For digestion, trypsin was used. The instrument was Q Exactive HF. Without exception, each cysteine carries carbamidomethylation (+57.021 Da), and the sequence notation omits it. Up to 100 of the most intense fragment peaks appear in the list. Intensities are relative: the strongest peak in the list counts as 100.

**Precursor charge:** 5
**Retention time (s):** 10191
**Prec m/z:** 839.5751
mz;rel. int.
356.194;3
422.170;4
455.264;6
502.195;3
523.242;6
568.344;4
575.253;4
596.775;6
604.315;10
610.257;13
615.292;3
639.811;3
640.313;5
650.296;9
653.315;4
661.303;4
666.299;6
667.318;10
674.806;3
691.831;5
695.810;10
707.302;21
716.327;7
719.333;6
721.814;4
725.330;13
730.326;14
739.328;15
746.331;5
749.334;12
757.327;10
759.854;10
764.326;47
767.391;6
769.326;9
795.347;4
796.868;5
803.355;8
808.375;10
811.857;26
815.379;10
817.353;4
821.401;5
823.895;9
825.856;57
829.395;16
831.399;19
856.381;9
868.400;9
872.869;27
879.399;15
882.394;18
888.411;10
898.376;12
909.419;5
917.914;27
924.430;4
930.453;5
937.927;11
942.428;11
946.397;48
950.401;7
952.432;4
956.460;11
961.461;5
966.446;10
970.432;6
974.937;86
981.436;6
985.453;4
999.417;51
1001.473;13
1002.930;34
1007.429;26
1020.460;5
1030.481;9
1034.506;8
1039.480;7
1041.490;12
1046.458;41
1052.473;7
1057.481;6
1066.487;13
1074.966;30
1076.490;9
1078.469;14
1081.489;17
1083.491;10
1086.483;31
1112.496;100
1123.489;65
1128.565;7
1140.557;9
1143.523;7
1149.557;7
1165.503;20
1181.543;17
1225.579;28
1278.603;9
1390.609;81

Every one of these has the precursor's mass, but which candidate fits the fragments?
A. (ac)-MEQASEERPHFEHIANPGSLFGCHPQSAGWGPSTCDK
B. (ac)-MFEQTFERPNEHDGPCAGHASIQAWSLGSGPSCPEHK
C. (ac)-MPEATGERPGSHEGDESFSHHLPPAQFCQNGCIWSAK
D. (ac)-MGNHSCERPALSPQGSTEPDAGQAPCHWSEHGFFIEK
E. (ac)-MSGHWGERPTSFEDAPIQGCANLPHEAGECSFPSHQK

A, namely (ac)-MEQASEERPHFEHIANPGSLFGCHPQSAGWGPSTCDK.

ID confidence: 0.99
Peak labels: y3 at 422.170, b4 at 502.195, y5 at 610.257, b16^3 at 650.296, y13^2 at 695.810, y6 at 707.302, y21^3 at 749.334, b12^2 at 757.327, y7 at 764.326, b13-NH3^2 at 817.353, b13^2 at 825.856, y16^2 at 872.869, b14^2 at 882.394, b15^2 at 917.914, y17^2 at 946.397, y8 at 950.401, b16^2 at 974.937, y18^2 at 1002.930, y9 at 1007.429, b27^3 at 1039.480, y19^2 at 1046.458, y20^2 at 1074.966, y10 at 1078.469, b19-H2O^2 at 1086.483, y21^2 at 1123.489, b20-NH3^2 at 1143.523, y11 at 1165.503, b21^2 at 1225.579, y13 at 1390.609
Likely also present: VINQILTEMDGMSTK (2+, m/z 840.42): b4 at 455.264, b5 at 568.344, y7 at 769.326, y9 at 999.417, y10 at 1112.496